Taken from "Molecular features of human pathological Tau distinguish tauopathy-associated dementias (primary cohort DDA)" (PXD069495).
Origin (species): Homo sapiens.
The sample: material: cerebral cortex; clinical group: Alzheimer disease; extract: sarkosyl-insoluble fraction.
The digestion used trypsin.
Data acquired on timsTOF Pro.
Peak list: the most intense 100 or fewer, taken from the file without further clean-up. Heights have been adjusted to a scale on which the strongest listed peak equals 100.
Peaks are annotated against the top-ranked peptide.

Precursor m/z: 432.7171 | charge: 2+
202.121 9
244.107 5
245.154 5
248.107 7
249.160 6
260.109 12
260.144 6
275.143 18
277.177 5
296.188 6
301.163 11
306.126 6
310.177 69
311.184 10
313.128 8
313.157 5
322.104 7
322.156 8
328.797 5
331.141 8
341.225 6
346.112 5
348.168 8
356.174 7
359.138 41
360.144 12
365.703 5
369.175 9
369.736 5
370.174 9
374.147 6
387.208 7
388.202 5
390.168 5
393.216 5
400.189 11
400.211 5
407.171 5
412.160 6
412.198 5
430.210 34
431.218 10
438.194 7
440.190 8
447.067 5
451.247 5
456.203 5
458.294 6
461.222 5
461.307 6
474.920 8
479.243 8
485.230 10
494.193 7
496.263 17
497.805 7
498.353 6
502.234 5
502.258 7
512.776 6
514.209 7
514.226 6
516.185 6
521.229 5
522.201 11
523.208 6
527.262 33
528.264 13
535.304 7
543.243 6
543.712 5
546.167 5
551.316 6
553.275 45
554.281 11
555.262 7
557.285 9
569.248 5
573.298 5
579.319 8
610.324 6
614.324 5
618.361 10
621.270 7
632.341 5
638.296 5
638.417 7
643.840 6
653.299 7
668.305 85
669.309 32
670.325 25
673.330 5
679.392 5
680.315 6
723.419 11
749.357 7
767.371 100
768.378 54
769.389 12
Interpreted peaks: 310.177 y(2) +YK, 496.263 y(3) +W, 553.275 y(4) +G, 668.305 y(5) +D, 767.371 y(6) +V, 369.175 b(4), 555.262 b(5) +W, 749.357 y(6)-H2O, 527.262 a(5), 359.138 int DGW, 407.171 int GWY, 522.201 int DGWY, 311.184 y(2) iso1, 360.144 int DGW iso1, 523.208 int DGWY iso1, 528.264 a(5) iso1, 554.281 y(4) iso1, 669.309 y(5) iso1, 768.378 y(6) iso1
Ranked matches:
1. PVDGWYK 0.95
Mods: none
Monoisotopic mass: 863.4178 Da
Intensity explained: 49%
Bonds covered: 5 of 6
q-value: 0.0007
Species: Homo sapiens
Precursor neutral mass: 863.420 Da
Specificity: one end was not made by the enzyme
Residues whose order the peaks leave open: Y6-K7